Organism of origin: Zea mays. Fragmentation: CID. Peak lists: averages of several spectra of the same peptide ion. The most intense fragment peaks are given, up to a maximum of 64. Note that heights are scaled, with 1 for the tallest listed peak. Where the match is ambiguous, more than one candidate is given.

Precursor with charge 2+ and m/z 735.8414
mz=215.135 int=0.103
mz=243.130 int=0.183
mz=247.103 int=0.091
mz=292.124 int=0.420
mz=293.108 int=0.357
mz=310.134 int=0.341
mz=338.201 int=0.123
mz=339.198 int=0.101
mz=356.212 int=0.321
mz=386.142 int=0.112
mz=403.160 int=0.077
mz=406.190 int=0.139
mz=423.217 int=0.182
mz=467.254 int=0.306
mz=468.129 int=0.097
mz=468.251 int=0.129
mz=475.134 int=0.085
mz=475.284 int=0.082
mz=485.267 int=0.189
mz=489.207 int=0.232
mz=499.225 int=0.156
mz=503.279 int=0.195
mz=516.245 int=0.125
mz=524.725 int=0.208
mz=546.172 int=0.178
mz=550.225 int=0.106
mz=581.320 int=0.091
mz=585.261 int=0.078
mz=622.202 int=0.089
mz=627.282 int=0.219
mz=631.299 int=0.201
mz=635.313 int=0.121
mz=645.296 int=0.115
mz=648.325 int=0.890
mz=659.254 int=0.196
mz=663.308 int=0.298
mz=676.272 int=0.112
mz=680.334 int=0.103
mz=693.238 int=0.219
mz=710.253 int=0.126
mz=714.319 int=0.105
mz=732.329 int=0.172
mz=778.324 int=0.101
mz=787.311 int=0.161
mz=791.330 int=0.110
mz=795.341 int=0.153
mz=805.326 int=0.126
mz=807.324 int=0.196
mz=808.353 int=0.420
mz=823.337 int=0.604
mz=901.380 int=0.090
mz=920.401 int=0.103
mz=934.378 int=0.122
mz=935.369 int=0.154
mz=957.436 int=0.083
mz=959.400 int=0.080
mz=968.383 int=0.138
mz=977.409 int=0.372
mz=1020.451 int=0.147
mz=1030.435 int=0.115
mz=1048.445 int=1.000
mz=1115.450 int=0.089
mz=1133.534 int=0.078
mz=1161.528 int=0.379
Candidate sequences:
1. ELLFC(cam)C(cam)PGALQY (confidence 99%)
Mods: carbamidomethylation on C5 and carbamidomethylation on C6
Monoisotopic mass: 1469.6683 Da
Intensity explained: 71%
Bonds covered: 8 of 11
Source protein: Fructose-bisphosphate aldolase, cytoplasmic isozyme (P08440)
Species: Zea mays
Residues the ladder does not order: E1-L2, P7-G8, Q11-Y12
Labelled peaks: {"a2": 215.135, "b2": 243.130, "y2-H2O": 292.124, "y2-NH3": 293.108, "y2": 310.134, "b3-H2O": 338.201, "internal-PGAL": 339.198, "b3": 356.212, "internal-C(cam)PGA": 386.142, "y3-NH3": 406.190, "y3": 423.217, "internal-PGALQ": 467.254, "internal-FC(cam)C(cam)": 468.129, "internal-PGALQ isotope": 468.251, "internal-C(cam)C(cam)PG": 475.134, "a4": 475.284, "b4-H2O": 485.267, "b4": 503.279, "y6-NH3": 631.299, "a5": 635.313, "b5-H2O": 645.296, "y6": 648.325, "b5": 663.308, "y7-NH3": 791.330, "a6": 795.341, "b6-H2O": 805.326, "y7": 808.353, "b6": 823.337, "b8-H2O": 959.400, "y8": 968.383, "b8": 977.409, "a9": 1020.451, "b9-H2O": 1030.435, "b9": 1048.445, "y9": 1115.450, "a10": 1133.534, "b10": 1161.528}